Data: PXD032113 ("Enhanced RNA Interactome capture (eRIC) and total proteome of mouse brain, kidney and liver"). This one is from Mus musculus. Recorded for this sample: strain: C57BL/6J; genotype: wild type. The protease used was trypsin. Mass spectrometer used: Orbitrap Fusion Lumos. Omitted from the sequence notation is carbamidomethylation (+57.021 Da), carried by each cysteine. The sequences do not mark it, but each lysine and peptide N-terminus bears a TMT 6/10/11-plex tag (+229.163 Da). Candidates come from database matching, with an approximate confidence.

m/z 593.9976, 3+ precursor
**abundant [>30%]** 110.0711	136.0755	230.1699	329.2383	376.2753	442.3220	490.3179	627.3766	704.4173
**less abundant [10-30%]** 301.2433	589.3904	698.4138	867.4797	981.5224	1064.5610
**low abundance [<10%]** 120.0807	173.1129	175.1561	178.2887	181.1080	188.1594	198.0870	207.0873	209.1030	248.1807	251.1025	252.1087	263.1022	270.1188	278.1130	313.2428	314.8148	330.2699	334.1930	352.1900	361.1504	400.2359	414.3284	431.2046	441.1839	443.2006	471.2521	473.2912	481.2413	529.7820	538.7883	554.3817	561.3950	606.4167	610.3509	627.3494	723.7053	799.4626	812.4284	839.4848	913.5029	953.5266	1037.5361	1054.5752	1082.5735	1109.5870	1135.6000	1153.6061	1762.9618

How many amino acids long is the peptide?
Its length is 11 residues.

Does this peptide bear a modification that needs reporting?
Modifications to report: none.

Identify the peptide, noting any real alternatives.
VIFDYNTAHNK
Confidence in the match: 0.99

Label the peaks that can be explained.
immonium H: 110.0711
immonium F: 120.0807
immonium Y: 136.0755
internal AH-CO: 181.1080
internal AH: 209.1030
tag ion: 230.1699
internal HN: 252.1087
internal FD: 263.1022
internal YN: 278.1130
a1: 301.2433
b1: 329.2383
y1: 376.2753
y5++: 400.2359
a2: 414.3284
b2: 442.3220
y2-NH3: 473.2912
y2: 490.3179
y7-H2O++: 529.7820
y7++: 538.7883
a3: 561.3950
b3: 589.3904
y3-NH3: 610.3509
y3: 627.3766
y4: 698.4138
b4: 704.4173
y5: 799.4626
a5: 839.4848
b5: 867.4797
y6: 913.5029
a6: 953.5266
b6: 981.5224
a7: 1054.5752
b7-H2O: 1064.5610
b7: 1082.5735
b8-H2O: 1135.6000
b8: 1153.6061

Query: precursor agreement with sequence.
A theoretical m/z of 593.9980 puts the error at -0.6 ppm.

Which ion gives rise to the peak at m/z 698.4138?
The signal at m/z 698.4138 corresponds to y4, namely the last 4 residues (AHNK), charge 1+.

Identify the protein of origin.
E3 ubiquitin/ISG15 ligase TRIM25 (Trim25, Q61510), residues 464 to 474.

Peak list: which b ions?
b1, b2, b3, b4, b5, b6, b7 and b8.